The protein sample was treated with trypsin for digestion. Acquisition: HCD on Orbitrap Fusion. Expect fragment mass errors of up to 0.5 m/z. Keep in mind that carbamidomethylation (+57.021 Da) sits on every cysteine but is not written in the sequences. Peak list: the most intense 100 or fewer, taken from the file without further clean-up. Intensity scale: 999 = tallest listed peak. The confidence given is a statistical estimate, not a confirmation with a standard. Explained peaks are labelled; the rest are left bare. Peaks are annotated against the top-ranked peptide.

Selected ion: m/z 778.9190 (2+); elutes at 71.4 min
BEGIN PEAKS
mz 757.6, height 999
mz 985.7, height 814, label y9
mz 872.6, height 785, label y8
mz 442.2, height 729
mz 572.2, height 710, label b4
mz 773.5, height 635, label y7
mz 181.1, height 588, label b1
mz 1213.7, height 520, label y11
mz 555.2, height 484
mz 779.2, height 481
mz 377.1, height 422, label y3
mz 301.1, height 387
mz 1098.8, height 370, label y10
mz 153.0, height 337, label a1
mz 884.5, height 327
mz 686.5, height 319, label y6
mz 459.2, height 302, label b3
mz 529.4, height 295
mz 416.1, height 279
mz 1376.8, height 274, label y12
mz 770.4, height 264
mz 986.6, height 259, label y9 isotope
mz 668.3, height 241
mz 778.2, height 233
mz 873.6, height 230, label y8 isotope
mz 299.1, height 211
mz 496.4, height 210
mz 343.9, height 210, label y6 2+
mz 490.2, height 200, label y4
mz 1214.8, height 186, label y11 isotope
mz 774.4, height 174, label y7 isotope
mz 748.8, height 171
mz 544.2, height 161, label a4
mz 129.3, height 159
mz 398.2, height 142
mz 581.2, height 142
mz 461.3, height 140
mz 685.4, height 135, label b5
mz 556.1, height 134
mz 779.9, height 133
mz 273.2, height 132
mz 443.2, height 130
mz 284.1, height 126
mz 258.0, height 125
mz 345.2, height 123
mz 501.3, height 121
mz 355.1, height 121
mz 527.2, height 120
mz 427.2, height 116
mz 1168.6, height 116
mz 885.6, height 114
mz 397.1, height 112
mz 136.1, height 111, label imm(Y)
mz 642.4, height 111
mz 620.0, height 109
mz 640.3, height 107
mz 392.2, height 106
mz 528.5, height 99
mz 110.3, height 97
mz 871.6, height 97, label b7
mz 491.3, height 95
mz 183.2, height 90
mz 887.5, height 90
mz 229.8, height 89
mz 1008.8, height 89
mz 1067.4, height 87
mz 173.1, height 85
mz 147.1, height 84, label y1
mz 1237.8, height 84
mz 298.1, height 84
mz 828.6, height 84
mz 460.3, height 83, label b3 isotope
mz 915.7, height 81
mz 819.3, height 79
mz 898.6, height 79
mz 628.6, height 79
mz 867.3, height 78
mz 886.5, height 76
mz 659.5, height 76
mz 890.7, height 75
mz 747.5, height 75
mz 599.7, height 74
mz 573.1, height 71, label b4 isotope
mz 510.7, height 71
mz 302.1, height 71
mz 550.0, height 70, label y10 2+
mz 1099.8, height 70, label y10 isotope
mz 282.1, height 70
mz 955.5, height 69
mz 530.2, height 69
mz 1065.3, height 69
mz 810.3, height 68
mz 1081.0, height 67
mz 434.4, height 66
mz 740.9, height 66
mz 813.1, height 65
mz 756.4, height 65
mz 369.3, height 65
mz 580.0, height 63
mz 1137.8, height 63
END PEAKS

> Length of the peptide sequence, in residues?
13 residues in total.

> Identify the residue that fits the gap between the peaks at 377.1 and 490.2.
Taking the difference yields 113.1, in agreement with leucine or isoleucine (L/I), residue mass 113.1.

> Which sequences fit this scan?
[Carbamyl]-HYDIIVSPVITEK, high

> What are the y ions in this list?
y1, y3, y4, y6, y7, y8, y9, y10, y11 and y12.

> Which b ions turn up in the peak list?
b1, b3, b4, b5 and b7.

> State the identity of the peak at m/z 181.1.
m/z 181.1 is labelled b1, which refers to the first residue (H), charge 1+.

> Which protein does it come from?
Large ribosomal subunit protein uL23 (rplW, A9W4Q3), residues 7 to 19.